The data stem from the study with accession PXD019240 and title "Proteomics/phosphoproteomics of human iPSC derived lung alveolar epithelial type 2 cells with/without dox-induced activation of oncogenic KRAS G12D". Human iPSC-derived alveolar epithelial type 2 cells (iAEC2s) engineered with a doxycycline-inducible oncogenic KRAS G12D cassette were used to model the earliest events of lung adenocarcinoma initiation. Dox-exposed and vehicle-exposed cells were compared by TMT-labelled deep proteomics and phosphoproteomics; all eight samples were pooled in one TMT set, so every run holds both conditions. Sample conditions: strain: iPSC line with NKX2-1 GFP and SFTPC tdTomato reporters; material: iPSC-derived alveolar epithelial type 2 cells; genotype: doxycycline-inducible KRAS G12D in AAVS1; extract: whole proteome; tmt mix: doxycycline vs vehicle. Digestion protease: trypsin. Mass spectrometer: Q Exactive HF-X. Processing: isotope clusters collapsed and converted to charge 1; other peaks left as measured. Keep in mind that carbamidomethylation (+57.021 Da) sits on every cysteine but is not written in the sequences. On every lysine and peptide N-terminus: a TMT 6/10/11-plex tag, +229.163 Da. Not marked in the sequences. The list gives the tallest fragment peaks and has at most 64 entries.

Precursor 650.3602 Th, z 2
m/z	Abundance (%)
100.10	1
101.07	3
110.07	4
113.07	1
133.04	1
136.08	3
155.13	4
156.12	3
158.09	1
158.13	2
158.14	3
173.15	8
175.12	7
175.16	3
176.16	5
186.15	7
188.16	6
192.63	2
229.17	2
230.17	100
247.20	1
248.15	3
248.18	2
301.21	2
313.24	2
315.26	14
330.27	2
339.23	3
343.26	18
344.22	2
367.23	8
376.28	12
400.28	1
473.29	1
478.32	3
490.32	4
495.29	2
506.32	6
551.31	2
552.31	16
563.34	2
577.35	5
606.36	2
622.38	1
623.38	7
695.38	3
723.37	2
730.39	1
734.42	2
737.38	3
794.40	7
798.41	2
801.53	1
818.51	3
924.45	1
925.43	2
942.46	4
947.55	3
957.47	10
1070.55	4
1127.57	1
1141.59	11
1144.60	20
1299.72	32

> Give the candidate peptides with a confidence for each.
LYGCSNK (very strong)

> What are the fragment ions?
y1 at 376.28 | y2 at 490.32 | y3 at 577.35 | y4 at 737.38 | y5 at 794.40 | y6 at 957.47 | b1 at 343.26 | b2 at 506.32 | b3 at 563.34 | b4 at 723.37 | b6 at 924.45 | y2-NH3 at 473.29 | a1 at 315.26 | a2 at 478.32 | a4 at 695.38 | precursor at 1299.72 | imm C(cam) at 133.04 | imm Y at 136.08 | cleaved tag at 230.17